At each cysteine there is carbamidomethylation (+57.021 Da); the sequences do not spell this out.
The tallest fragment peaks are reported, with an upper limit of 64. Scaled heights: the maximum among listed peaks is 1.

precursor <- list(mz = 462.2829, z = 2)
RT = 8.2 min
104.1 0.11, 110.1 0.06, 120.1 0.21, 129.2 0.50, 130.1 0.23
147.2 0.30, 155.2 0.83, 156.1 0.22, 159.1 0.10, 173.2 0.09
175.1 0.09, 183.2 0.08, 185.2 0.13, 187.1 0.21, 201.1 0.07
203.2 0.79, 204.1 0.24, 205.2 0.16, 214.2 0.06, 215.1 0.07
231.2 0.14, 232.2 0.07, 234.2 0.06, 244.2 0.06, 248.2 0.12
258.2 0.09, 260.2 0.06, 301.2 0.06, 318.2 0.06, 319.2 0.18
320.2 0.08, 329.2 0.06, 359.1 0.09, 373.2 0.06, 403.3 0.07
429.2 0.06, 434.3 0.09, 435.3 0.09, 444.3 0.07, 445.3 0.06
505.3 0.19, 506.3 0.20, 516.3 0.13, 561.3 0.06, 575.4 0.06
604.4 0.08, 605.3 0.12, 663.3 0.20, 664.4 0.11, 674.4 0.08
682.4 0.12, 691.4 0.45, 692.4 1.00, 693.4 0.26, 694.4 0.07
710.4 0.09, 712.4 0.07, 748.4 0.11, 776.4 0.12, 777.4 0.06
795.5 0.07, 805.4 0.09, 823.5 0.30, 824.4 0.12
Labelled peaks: y1 at 147.2 | y2 at 234.2 | y6 at 682.4 | y7 at 795.5 | b4 at 506.3 | y1-H2O at 129.2 | y3-H2O at 329.2 | a2 at 214.2
Top hit: KITYALSK
Match confidence: 0.90
Competing matches: nothing close
Modifications: none; Elemental formula: C43H74N10O12; Mass error: +2.7 ppm; Bond coverage: 5 of 7; Taxon: Nitrosopumilus maritimus; Observed mass: 922.551 Da; Residues the ladder does not order: T3-Y4, A5-L6

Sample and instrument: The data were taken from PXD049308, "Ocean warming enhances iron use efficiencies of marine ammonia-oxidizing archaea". Organism of origin: Nitrosopumilus maritimus SCM1. The study asks how growth temperature and iron availability interact to shape iron requirements and iron use efficiency in the marine ammonia-oxidizing archaeon Nitrosopumilus maritimus SCM1. Cultures were grown at 23, 27 and 32 °C under low-iron (250 nM) and high-iron (1.25 µM) conditions, and whole-cell proteomes were compared. The sample: strain: SCM1; material: whole cells; medium: trace metal clean medium with 1 mM ammonia. Proteolytic enzyme: trypsin. Spectrometer: Orbitrap Fusion. MS2 resolution: low (0.5 m/z tolerance).